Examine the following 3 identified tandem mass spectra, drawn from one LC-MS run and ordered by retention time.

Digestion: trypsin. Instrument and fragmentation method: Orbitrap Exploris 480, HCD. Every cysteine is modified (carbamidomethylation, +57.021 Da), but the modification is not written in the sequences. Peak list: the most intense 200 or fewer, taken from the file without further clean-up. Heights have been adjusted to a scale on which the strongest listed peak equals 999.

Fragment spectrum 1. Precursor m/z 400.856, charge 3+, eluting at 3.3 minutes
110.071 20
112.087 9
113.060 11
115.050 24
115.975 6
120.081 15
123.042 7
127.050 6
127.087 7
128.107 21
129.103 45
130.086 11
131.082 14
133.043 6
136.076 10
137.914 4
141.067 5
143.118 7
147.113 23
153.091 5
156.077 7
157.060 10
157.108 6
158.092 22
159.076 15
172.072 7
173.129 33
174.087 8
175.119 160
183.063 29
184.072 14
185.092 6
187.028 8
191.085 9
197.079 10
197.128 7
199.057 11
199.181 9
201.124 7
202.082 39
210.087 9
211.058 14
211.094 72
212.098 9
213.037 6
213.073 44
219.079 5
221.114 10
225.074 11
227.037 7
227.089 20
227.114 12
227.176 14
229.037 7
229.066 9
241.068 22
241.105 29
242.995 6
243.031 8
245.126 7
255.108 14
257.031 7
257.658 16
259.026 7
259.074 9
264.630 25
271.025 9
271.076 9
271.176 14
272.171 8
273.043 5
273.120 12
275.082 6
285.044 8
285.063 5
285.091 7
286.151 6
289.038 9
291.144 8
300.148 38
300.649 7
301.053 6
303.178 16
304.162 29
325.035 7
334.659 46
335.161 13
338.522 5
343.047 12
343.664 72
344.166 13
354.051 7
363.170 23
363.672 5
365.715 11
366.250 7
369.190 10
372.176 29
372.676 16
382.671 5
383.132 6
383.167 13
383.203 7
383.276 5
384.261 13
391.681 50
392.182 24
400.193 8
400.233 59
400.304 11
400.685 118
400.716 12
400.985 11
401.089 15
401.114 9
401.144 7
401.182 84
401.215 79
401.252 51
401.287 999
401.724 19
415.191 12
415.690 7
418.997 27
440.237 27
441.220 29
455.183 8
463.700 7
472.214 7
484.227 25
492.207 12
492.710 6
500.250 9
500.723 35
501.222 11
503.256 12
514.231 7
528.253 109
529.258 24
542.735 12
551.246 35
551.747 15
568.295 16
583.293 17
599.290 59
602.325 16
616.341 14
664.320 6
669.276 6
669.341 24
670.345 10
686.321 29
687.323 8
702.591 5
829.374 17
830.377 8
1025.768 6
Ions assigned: 175.12 [y1], 500.72 [y8^2], 551.25 [y9^2], 173.13 [a2], 440.24 [y3], 669.34 [y5], 158.09 [y1-NH3], 110.07 [H immonium], 829.37 [y6], 568.30 [y4], 303.18 [y2], 551.75 [y9^2 M+1], 255.11 [internal TGN-H2O], 542.74 [y9-NH3^2], 273.12 [internal TGN], 415.19 [y6^2], 492.21 [y8-NH3^2], 501.22 [y8^2 M+1], 670.35 [y5 M+1], 112.09 [R-NH3 immonium], 830.38 [y6 M+1], 415.69 [y6^2 M+1], 201.12 [b2], 463.70 [y7-NH3^2], 472.21 [y7^2], 286.15 [y2-NH3], 492.71 [y8-NH3^2 M+1], 157.11 [y1-H2O], 133.04 [C(cam) immonium]
Peptide call: VTGNCTQHQR
Confidence: 0.99
Alternative assignments: none close

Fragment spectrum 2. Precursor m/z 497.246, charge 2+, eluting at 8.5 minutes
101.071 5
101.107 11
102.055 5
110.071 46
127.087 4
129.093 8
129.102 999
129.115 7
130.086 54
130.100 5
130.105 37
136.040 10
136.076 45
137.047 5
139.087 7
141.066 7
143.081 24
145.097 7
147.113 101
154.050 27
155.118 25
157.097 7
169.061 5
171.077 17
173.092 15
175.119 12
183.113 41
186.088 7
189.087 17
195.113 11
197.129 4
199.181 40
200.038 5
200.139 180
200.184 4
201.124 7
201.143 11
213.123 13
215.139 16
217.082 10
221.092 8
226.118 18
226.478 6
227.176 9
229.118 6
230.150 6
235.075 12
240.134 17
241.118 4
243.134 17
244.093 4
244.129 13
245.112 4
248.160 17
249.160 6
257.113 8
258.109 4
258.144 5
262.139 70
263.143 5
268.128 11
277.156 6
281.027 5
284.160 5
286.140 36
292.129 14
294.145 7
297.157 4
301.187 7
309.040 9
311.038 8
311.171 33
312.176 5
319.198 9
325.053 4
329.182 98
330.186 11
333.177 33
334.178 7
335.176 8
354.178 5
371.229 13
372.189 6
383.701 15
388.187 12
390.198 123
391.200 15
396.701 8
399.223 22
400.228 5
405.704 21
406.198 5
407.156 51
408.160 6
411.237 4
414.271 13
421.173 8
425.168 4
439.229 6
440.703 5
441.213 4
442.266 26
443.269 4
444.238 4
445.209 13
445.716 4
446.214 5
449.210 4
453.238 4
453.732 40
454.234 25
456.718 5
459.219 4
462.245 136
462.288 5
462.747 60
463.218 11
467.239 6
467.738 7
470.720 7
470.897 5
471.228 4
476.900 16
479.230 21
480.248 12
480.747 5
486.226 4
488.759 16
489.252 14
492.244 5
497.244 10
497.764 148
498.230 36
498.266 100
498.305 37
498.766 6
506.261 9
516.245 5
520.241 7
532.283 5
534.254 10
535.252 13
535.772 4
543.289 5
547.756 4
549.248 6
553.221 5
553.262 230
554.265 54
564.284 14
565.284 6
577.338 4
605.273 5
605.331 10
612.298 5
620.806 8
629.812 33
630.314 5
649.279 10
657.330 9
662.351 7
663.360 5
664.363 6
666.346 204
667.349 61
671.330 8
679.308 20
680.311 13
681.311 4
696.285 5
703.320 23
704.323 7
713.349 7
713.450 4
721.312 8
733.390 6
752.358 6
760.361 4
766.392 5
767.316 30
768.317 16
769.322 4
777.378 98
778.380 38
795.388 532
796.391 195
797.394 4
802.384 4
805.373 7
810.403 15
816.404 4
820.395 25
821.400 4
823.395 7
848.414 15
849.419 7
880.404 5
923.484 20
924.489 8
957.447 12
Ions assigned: 129.10 [y1-H2O], 147.11 [y1], 130.09 [y1-NH3], 199.18 [a2], 767.32 [y6], 703.32 [y6-CH4SO], 768.32 [y6 M+1], 101.11 [K immonium], 497.24 [p^2], 227.18 [b2], 704.32 [y6-CH4SO M+1], 549.25 [y4], 372.19 [y3-NH3], 696.29 [y5], 258.14 [y2-NH3], 880.40 [y7], 101.07 [Q immonium], 605.27 [b5], 440.70 [y7^2], 769.32 [y6 M+2], 816.40 [y7-CH4SO], 200.18 [a2 M+1]
Peptide call: IIAM[+15.9949]CNQK
Confidence: 0.90
Alternative assignments: none close

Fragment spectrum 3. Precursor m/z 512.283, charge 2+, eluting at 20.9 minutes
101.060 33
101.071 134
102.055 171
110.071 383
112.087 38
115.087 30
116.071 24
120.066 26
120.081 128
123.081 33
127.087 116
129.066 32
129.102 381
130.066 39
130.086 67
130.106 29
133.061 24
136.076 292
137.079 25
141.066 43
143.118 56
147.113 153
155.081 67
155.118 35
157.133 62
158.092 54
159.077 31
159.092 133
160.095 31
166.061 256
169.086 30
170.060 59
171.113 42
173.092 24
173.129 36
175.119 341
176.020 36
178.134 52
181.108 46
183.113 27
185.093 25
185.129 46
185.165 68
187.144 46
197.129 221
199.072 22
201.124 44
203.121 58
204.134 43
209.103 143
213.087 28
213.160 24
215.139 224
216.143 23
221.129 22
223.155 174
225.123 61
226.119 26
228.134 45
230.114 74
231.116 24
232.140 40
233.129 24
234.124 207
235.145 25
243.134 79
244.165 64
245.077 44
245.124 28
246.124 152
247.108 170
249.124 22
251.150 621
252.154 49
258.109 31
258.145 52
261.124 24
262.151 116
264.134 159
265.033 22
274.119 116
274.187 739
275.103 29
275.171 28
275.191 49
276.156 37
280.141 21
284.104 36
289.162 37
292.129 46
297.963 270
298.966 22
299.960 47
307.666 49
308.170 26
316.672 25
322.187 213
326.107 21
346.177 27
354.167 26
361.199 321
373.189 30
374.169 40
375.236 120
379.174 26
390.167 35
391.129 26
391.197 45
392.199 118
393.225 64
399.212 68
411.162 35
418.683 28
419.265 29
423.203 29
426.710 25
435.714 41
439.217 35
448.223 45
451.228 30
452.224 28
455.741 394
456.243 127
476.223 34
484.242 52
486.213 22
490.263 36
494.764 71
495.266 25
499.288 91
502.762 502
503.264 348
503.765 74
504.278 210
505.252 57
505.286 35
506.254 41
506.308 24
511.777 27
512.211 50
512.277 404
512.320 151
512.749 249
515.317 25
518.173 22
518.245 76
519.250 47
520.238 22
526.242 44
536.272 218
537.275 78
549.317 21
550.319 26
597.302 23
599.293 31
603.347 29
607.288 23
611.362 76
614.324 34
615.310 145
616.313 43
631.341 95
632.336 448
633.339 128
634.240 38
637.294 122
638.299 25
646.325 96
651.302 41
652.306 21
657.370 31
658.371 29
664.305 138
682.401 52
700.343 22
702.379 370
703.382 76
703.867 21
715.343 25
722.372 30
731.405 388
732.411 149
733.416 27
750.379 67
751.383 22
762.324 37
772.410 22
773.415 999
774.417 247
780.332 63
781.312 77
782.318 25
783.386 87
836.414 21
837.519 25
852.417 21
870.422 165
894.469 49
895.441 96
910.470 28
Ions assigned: 773.42 [y7], 274.19 [y2], 251.15 [b2], 455.74 [y8^2], 110.07 [H immonium], 702.38 [y6], 175.12 [y1], 774.42 [y7 M+1], 322.19 [b3], 223.16 [a2], 102.06 [E immonium], 456.24 [y8^2 M+1], 631.34 [y5], 703.38 [y6 M+1], 750.38 [b7], 393.23 [b4], 158.09 [y1-NH3], 275.19 [y2 M+1], 252.15 [b2 M+1], 112.09 [R-NH3 immonium], 910.47 [y8], 506.31 [b5], 751.38 [b7 M+1], 280.14 [internal HAA]
Peptide call: LHAAIEDVR
Confidence: 0.99
Alternative assignments: none close